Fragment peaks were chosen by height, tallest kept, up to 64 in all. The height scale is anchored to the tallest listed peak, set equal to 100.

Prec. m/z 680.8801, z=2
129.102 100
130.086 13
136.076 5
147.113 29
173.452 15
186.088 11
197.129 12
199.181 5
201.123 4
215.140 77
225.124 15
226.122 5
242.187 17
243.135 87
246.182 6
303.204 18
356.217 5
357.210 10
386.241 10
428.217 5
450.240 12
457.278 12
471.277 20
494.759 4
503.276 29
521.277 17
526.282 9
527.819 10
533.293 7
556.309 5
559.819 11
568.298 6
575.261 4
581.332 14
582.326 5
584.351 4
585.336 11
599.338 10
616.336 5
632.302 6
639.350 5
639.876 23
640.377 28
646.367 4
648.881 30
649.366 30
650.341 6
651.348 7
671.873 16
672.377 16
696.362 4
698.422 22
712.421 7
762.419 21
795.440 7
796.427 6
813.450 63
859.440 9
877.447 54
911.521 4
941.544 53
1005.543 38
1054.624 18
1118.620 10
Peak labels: 147.113 [y1+ +K], 246.182 [y2+ +V], 303.204 [y3+ +G], 450.240 [y4+ +M[Oxidation]], 521.277 [y5+ +A], 762.419 [y7+ +LQ], 877.447 [y8+ +D], 1005.543 [y9+ +K], 503.276 [y9++], 1118.620 [y10+ +I], 559.819 [y10++], 243.135 [b2+ +EL], 356.217 [b3+ +I], 599.338 [b5+ +KD], 712.421 [b6+ +L], 911.521 [b8+ +QA], 129.102 [y1-H2O+], 130.086 [y1-NH3+], 386.241 [y4-CH4SO+], 457.278 [y5-CH4SO+], 585.336 [y6-CH4SO+], 632.302 [y6-NH3+], 698.422 [y7-CH4SO+], 813.450 [y8-CH4SO+], 859.440 [y8-H2O+], 941.544 [y9-CH4SO+], 471.277 [y9-CH4SO++], 494.759 [y9-NH3++], 1054.624 [y10-CH4SO+], 527.819 [y10-CH4SO++], 225.124 [b2-H2O+], 581.332 [b5-H2O+], 215.140 [a2+], 648.881 [p-CH4SO++], 671.873 [p-H2O++], 242.187 [IK internal], 428.217 [DLQA internal], 672.377 [p-H2O++ iso1]
First choice: ELIKDLQAM[Oxidation]GVK
Conf.: 99%
Theoretical neutral mass: 1359.7432 Da; Precursor mass error: +1.8 ppm; Intensity explained: 79%; Source protein: Fructose-1,6-bisphosphatase (glpX, D5RCD7); Protein's organism: Fusobacterium nucleatum; Neutral mass: 1359.746 Da

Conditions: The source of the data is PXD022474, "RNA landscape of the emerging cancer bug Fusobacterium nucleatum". The biological source of the sample is Fusobacterium nucleatum subsp. nucleatum ATCC 23726. Sample conditions: strain: ATCC 23726. Proteins were subjected to digestion with trypsin. Run on Orbitrap Fusion, fragmented with HCD.